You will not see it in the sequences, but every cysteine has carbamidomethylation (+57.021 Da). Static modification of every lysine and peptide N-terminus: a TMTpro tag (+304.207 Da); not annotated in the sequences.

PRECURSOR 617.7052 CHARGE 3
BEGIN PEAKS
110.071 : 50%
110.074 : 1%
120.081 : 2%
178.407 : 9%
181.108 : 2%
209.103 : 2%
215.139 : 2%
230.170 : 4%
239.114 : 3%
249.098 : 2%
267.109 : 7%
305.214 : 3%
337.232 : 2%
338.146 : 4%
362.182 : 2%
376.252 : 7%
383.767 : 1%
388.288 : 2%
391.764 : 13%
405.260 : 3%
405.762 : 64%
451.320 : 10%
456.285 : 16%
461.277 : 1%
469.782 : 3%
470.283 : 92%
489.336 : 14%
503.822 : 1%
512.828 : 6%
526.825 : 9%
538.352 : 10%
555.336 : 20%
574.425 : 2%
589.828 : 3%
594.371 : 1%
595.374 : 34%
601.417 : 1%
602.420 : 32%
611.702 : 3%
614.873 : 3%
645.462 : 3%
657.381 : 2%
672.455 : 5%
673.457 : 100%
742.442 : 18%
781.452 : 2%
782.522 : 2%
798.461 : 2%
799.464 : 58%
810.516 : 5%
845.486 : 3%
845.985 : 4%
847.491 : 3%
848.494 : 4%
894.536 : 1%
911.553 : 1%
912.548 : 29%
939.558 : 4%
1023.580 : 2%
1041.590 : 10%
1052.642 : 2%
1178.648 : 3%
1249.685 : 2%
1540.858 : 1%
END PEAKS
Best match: ALLAHEIGFGSK (almost certain, 99%)
Elemental formula: C73[13C]14H141N17[15N]4O22 | Theoretical neutral mass: 1850.0911 Da | Mass error: +1.4 ppm | Bonds covered: 11 of 11 | Organism: Homo sapiens
Fragment matches: 110.071 (H immonium), 120.081 (F immonium), 181.108 (internal-AH-CO), 209.103 (internal-AH), 239.114 (internal-HE-CO), 249.098 (internal-HE-H2O), 267.109 (internal-HE), 305.214 (cleaved tag), 338.146 (internal-AHE), 376.252 (b(1)+), 405.762 (b(5)++), 451.320 (y(1)+), 461.277 (b(6)-H2O++), 470.283 (b(6)++), 489.336 (b(2)+), 526.825 (b(7)++), 538.352 (y(2)+), 555.336 (b(8)++), 574.425 (a(3)+), 589.828 (y(8)++), 595.374 (y(3)+), 602.420 (b(3)+), 611.702 (prec-H2O+++), 645.462 (a(4)+), 657.381 (b(10)++), 673.457 (b(4)+), 742.442 (y(4)+), 781.452 (y(5)-H2O+), 782.522 (a(5)+), 799.464 (y(5)+), 810.516 (b(5)+), 894.536 (y(6)-H2O+), 912.548 (y(6)+), 939.558 (b(6)+), 1023.580 (y(7)-H2O+), 1041.590 (y(7)+), 1052.642 (b(7)+), 1178.648 (y(8)+), 1249.685 (y(9)+)

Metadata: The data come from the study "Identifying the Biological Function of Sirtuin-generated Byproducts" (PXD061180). The sample comes from Homo sapiens. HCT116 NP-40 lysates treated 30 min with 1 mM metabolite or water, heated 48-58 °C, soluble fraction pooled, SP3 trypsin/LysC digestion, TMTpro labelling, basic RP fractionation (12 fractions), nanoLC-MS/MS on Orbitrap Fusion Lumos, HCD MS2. Sample details: strain: HCT116; material: cell lysate; extract: soluble fraction after 48-58 °C heat gradient; multiplexed treatments: water control, O-acetyl-ADP-ribose, ADP-ribose, nicotinamide, NAD, AMP (1 mM each). Digestion of the proteins employed trypsin. Fragmentation by HCD; spectra measured on Orbitrap Fusion Lumos.